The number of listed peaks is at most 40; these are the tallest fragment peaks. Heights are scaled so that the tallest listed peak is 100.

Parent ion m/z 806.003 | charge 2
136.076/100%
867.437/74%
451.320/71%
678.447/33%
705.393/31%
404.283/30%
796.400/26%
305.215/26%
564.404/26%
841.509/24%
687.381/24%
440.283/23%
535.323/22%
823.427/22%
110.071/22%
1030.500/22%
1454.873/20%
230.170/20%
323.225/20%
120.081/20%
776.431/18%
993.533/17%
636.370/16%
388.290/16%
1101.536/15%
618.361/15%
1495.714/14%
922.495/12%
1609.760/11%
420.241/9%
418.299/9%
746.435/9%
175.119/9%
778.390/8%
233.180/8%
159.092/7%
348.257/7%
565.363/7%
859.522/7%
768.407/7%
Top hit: [+304.2071]-DIVNLLTSK[+304.2071]
How sure: 90%
PTMs: a TMTpro tag on the N-terminus and a TMTpro tag on K9 | Chemical formula: C60[13C]14H129N13[15N]4O21 | Theoretical neutral mass: 1609.9900 Da | Intensity explained: 17% | Bonds covered: 4 of 8 | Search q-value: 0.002 | Protein match: ATP-binding cassette sub-family B member 6 (Abcb6, O70595) | Position in protein: 288-296 | Taxon: Rattus norvegicus | Measured neutral mass: 1609.991 Da | Stretches of unproven order: I2-N4, L6-S8
Labelled peaks:
136.076/100% ?
867.437/74% ?
451.320/71% y1
678.447/33% ?
705.393/31% ?
404.283/30% ?
796.400/26% ?
305.215/26% cleaved tag
564.404/26% ?
841.509/24% b5-H2O
687.381/24% ?
440.283/23% ?
535.323/22% ?
823.427/22% ?
110.071/22% ?
1030.500/22% ?
1454.873/20% ?
230.170/20% ?
323.225/20% ?
120.081/20% ?
776.431/18% ?
993.533/17% ?
636.370/16% ?
388.290/16% ?
1101.536/15% ?
618.361/15% ?
1495.714/14% ?
922.495/12% ?
1609.760/11% ?
420.241/9% b1
418.299/9% ?
746.435/9% b4
175.119/9% ?
778.390/8% ?
233.180/8% ?
159.092/7% ?
348.257/7% ?
565.363/7% ?
859.522/7% b5
768.407/7% ?

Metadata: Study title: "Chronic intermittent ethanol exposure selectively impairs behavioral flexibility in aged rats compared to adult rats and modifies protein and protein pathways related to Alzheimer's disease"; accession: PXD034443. Biological source: Rattus norvegicus. Sample conditions: material: hippocampus; time: young adult (8 weeks old at start); tmt mix: ethanol gavage and water gavage rats; fraction: 18. The enzyme used for digestion was trypsin. MS instrument: Q Exactive HF.